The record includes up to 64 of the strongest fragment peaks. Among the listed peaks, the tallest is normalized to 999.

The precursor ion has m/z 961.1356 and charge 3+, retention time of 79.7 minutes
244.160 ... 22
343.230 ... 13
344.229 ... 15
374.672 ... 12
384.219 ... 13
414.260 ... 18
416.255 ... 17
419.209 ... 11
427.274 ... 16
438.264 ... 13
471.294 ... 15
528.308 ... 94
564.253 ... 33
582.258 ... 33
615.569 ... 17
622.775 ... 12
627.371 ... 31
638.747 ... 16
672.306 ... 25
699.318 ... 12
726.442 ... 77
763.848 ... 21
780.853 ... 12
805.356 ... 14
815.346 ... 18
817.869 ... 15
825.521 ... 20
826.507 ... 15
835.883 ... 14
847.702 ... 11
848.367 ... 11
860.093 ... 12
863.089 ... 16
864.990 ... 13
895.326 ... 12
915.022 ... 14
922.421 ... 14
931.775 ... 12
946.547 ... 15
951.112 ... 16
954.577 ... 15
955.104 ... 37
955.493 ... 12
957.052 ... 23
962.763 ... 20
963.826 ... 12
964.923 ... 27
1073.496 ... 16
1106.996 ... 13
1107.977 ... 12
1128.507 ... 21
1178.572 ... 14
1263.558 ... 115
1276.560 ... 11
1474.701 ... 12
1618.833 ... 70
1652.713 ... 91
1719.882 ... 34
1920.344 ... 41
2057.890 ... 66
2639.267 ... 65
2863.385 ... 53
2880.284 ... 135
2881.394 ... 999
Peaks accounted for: 244.160 y2 +PK, 343.230 y3 +V, 414.260 y4 +A, 471.294 y5 +G, 528.308 y6 +G, 627.371 y7 +V, 726.442 y8 +V, 825.521 y9 +V, 1618.833 y15, 1719.882 y16 +T, 564.253 b4, 374.672 b6++ +PS, 805.356 b7 +G, 1263.558 b11, 1652.713 b14 +PYE, 964.923 b16++ +FE, 2881.394 prec
Candidate: MRFEPSGDLETPYEFEQVVVGGAVPK (99%)
Calculated mass: 2880.4004 Da | Mass error: -5.3 ppm | Backbone bonds with an ion: 15 of 25 | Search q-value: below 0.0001 | Observed mass: 2880.385 Da | Order taken from the database: M1-E4, P5-S6, D8-E10, P12-E14, F15-E16, P25-K26

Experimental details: Proteolysis: trypsin.